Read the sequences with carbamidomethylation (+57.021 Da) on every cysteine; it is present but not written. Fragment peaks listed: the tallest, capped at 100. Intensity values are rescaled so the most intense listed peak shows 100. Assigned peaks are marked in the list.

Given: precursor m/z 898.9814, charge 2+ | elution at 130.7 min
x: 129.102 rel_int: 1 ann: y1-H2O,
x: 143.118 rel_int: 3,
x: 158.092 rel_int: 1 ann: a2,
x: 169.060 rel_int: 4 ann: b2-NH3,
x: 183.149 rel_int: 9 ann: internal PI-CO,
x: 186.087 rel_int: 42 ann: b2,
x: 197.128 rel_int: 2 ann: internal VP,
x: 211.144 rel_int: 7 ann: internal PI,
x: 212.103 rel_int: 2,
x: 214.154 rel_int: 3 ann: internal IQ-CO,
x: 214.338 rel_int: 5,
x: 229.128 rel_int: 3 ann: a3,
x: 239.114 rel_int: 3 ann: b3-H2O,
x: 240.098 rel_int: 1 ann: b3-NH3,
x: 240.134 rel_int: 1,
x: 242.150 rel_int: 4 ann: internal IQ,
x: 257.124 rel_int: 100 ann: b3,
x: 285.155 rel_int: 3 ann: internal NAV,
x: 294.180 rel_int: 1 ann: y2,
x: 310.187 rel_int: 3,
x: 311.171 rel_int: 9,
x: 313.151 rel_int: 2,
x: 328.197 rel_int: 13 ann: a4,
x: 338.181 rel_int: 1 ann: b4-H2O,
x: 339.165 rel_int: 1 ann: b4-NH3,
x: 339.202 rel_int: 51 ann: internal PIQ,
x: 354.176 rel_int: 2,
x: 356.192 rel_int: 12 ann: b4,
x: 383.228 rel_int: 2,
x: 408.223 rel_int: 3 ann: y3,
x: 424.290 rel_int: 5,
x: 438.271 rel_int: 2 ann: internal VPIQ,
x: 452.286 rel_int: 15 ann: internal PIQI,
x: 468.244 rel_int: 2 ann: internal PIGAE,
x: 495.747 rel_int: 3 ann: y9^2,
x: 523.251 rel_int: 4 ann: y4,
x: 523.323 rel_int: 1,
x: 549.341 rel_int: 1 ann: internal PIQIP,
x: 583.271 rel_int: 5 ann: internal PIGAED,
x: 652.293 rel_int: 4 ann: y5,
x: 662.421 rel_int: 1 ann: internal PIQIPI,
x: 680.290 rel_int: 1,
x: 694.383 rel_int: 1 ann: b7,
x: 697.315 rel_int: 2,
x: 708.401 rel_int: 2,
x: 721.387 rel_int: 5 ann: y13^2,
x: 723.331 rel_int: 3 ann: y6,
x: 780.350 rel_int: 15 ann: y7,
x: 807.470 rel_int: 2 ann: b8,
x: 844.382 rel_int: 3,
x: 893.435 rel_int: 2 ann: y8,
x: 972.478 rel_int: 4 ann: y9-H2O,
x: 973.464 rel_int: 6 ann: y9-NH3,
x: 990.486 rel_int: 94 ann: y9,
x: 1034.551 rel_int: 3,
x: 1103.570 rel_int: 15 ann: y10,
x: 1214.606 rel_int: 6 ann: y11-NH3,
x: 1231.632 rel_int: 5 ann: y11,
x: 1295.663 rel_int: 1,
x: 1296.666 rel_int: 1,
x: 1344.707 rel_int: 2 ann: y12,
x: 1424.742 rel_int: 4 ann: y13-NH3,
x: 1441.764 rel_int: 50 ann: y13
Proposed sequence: ANAVPIQIPIGAEDNFK
Confidence: confident, 99%
Monoisotopic mass: 1795.9468 Da; Mass error: +0.8 ppm; Bond coverage: 14 of 16; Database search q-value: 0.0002; From protein: Elongation factor G (fusA, B9L7K0)

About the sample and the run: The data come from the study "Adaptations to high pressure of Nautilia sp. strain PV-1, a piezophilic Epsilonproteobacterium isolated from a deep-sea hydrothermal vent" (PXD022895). The sample under study is from Nautilia sp. PV-1. The sample: strain: PV-1; material: cells; genome: NZ_CP026530. The digestion used trypsin. Mass spectrometer used: Q Exactive HF.